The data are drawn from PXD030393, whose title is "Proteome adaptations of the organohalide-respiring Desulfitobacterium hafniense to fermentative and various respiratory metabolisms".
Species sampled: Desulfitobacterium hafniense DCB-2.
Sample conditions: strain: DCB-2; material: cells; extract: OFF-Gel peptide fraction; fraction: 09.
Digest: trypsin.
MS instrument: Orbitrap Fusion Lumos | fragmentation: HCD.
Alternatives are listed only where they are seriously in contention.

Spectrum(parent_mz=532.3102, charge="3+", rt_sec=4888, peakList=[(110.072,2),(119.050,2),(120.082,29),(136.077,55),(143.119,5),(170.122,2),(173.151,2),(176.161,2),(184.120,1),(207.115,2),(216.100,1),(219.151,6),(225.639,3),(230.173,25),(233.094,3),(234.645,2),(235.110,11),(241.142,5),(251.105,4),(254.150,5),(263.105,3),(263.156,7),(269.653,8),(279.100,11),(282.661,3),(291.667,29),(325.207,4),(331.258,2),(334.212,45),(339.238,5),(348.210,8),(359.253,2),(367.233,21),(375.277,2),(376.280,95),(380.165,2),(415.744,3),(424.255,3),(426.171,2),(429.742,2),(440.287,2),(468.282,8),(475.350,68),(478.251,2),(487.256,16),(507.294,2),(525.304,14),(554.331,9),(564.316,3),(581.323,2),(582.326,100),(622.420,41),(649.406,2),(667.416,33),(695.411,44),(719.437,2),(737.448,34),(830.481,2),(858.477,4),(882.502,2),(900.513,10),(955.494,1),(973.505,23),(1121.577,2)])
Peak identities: 376.280 is y1 +K(+229.16), 475.350 is y2 +V, 622.420 is y3 +F, 737.448 is y4 +D, 900.513 is y5 +Y, 367.233 is b1 +(+229.16)-H, 184.120 is b1++, 468.282 is b2 +T, 234.645 is b2++, 525.304 is b3 +G, 263.156 is b3++, 582.326 is b4 +G, 291.667 is b4++, 695.411 is b5 +I, 348.210 is b5++, 858.477 is b6 +Y, 429.742 is b6++, 973.505 is b7 +D, 487.256 is b7++, 359.253 is y1-NH3, 719.437 is y4-H2O, 882.502 is y5-H2O, 225.639 is b2-H2O++, 254.150 is b3-H2O++, 282.661 is b4-H2O++, 955.494 is b7-H2O, 478.251 is b7-H2O++, 339.238 is a1, 440.287 is a2, 554.331 is a4, 667.416 is a5, 830.481 is a6, 216.100 is internal TGG, 235.110 is internal DF-CO, 251.105 is internal YD-CO, 263.105 is internal DF, 279.100 is internal YD, 426.171 is internal YDF, 110.072 is imm. H, 120.082 is imm. F, 136.077 is imm. Y, 230.173 is tag ion
Match: (+229.16)-HTGGIYDFVK(+229.16) (secure, 99%)
Chemical formula: C69[13C]8H117N15[15N]2O19
Intensity explained: 88%
Bonds covered: 9 of 9
Protein: DNA gyrase subunit B (gyrB, B8FXX0)
Observed mass: 1593.909 Da
Cleavage: one end was not made by the enzyme
Stretches of unproven order: none